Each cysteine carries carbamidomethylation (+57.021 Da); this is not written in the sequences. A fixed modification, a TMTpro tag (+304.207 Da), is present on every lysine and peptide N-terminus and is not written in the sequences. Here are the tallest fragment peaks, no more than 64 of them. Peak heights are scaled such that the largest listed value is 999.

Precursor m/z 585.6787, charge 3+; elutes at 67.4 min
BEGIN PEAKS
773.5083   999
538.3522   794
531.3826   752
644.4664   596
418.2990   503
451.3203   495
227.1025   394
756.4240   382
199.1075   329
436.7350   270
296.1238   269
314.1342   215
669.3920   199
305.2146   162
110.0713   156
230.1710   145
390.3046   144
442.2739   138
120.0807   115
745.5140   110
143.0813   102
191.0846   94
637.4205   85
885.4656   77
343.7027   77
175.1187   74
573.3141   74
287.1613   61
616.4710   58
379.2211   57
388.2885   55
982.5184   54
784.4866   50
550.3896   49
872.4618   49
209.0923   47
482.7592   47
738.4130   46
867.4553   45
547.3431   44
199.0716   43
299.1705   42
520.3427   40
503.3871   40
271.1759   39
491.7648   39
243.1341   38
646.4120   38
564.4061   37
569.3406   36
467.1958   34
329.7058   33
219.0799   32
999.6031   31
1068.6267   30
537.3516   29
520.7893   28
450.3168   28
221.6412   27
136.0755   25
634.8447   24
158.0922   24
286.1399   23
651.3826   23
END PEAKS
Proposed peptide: HMLADVFSVK - secure, 99%
Mods: only the fixed ones
Precursor mass error: +5.5 ppm
Cleavages seen: 9 of 9
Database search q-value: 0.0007
Protein match: Translin-associated protein X (TSNAX, Q99598)
Residues: 270-279
Species: Homo sapiens
Precursor neutral mass: 1754.014 Da
Residues the ladder does not order: none
Assigned peaks:
110.0713,imm. H
120.0807,imm. F
221.6412,b1²⁺
287.1613,b2²⁺
305.2146,intact tag
343.7027,b3²⁺
379.2211,b4²⁺
436.7350,b5²⁺
442.2739,b1
451.3203,y1
550.3896,y2
573.3141,b2
637.4205,y3
784.4866,y4
872.4618,b5

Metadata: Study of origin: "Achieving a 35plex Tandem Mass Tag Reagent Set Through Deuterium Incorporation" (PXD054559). Organism of origin: Homo sapiens. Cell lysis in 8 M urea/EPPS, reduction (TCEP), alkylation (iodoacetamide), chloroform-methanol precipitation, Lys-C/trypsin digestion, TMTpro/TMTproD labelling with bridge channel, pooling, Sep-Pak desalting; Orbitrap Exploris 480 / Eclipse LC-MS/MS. Sample details: material: cells. Proteins were digested with trypsin. Fragmentation = HCD.